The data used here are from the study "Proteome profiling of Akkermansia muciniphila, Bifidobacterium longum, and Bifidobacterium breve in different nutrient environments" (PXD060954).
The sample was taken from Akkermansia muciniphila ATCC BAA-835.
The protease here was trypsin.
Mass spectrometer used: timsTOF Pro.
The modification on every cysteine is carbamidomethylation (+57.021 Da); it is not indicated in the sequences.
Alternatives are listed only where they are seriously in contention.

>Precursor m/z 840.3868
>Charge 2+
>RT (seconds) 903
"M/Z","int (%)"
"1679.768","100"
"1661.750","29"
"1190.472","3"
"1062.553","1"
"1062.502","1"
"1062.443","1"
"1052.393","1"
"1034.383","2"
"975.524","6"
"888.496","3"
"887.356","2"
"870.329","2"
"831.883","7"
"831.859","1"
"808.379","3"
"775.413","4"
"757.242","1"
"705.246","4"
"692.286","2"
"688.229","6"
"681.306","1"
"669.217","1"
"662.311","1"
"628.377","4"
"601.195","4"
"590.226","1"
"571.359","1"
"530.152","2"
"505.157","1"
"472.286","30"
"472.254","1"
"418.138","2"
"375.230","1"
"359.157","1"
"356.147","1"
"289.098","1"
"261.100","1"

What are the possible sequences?
QCEEASSIM(+15.99)GVPSLR
Est. probability: 99%

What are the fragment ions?
375.230: y3+ +SLR, 472.286: y4+ +P, 571.359: y5+ +V, 628.377: y6+ +G, 775.413: y7+ +M(+15.99), 888.496: y8+ +I, 975.524: y9+ +S, 1062.553: y10+ +S, 289.098: b2+ +QC, 418.138: b3+ +E, 705.246: b6+ +EAS, 1052.393: b9+ +SIM(+15.99), 530.152: b4-NH3+, 601.195: b5-NH3+, 688.229: b6-NH3+, 887.356: b8-H2O+, 1034.383: b9-H2O+, 1190.472: b11-H2O+, 261.100: a2+, 831.883: prec-NH3++, 1679.768: prec+

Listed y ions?
y3, y4, y5, y6, y7, y8, y9 and y10.

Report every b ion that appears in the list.
b2, b3, b6 and b9.

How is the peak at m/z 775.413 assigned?
m/z 775.413 is identified as y7+, representing the last 7 residues (MGVPSLR), charge 1+.